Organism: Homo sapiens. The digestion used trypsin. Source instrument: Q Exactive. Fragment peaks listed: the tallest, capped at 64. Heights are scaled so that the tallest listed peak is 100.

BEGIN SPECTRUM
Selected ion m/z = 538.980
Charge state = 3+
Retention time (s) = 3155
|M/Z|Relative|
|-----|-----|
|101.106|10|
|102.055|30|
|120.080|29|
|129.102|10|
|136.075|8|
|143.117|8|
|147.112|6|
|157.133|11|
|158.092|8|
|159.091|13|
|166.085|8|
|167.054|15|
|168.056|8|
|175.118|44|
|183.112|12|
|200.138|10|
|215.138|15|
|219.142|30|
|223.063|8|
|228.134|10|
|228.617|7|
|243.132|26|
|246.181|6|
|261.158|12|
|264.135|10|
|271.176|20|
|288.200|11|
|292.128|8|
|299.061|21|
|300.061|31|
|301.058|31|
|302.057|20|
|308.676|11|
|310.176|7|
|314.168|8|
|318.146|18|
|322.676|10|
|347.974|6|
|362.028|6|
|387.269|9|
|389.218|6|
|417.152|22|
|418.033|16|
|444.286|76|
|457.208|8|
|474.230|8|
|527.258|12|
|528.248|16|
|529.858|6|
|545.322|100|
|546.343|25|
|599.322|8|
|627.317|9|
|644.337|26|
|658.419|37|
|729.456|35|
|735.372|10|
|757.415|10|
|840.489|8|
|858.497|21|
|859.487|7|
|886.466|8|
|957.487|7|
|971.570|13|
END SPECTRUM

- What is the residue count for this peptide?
  It contains 15 residues.

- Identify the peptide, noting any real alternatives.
    QVVM[Oxidation]AVLEALTGVLR (0.99)

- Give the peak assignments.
  m/z 102.055: immonium E
m/z 158.092: y1-NH3
m/z 175.118: y1
m/z 200.138: a2
m/z 228.134: b2
m/z 271.176: y2-NH3
m/z 288.200: y2
m/z 310.176: b3-NH3
m/z 314.168: int LEA
m/z 318.146: int VM[Oxidation]A
m/z 387.269: y3
m/z 444.286: y4
m/z 457.208: b4-NH3
m/z 474.230: b4
m/z 527.258: b5-H2O
m/z 528.248: b5-NH3
m/z 627.317: b6-NH3
m/z 644.337: b6
m/z 658.419: y6
m/z 729.456: y7
m/z 757.415: b7
m/z 840.489: y8-H2O
m/z 858.497: y8
m/z 886.466: b8
m/z 957.487: b9
m/z 971.570: y9

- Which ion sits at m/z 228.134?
  The peak at m/z 228.134 is assigned to b2, which represents the first 2 residues (QV), charge 1+.

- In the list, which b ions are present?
  b2, b4, b6, b7, b8 and b9.

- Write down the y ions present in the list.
  y1, y2, y3, y4, y6, y7, y8 and y9.